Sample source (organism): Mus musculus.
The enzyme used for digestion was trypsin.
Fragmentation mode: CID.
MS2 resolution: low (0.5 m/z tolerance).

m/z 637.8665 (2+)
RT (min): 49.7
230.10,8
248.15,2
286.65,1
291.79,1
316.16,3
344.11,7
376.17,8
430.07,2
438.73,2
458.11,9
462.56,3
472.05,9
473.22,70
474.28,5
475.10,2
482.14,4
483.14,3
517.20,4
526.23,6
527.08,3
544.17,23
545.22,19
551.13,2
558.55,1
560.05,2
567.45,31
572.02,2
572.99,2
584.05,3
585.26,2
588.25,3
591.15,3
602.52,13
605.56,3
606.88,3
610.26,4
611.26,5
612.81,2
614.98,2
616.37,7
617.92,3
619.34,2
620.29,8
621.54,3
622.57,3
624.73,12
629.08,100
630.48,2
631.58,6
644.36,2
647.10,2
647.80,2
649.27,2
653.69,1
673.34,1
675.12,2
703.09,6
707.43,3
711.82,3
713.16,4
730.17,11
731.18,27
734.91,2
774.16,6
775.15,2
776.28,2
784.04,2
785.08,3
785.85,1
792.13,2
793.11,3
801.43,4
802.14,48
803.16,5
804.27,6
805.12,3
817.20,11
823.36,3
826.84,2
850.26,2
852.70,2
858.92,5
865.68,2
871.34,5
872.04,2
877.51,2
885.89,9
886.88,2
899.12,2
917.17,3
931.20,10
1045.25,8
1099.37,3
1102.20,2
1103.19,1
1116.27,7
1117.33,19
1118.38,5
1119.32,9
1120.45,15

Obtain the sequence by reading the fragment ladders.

For precursor m/z 637.8665 and charge 2+: neutral mass 1273.718 Da.

y series, read from the C-terminus, starting from water plus a proton (19.018):
y1 376.17: +357.15 = K(+229.16)
y2 473.22: +97.05 = P
y3 544.17: +70.95 = A
y4 730.17: +186.00 = W
y5 817.20: +87.03 = S
y6 931.20: +114.00 = N
MH+ minus the last y ion: 343.53 = N with the terminal +229.16

For the b series, read from the N-terminus and start from a proton (1.007):
b1 344.11: +343.10 = N with the terminal +229.16
b2 458.11: +114.00 = N
b4 731.18: +273.07 = possibly C(+57.02) + L/I, or S + W
b5 802.14: +70.96 = A
Interval from the last b ion to the full peptide (MH+ less H2O): 454.58 = possibly K(+229.16) + P

matched_peptide = [TMT6plex]-NNSWAPK[TMT6plex]; calculated_mass = 1273.718 Da.

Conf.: 95%
Peak assignments: 316.16 a1; 344.11 b1; 376.17 y1; 430.07 a2; 458.11 b2; 473.22 y2; 474.28 y2 isotope; 517.20 a3; 526.23 y3-H2O; 544.17 y3; 629.08 parent-H2O 2+; 730.17 y4; 731.18 b4; 802.14 b5; 803.16 b5 isotope; 817.20 y5; 931.20 y6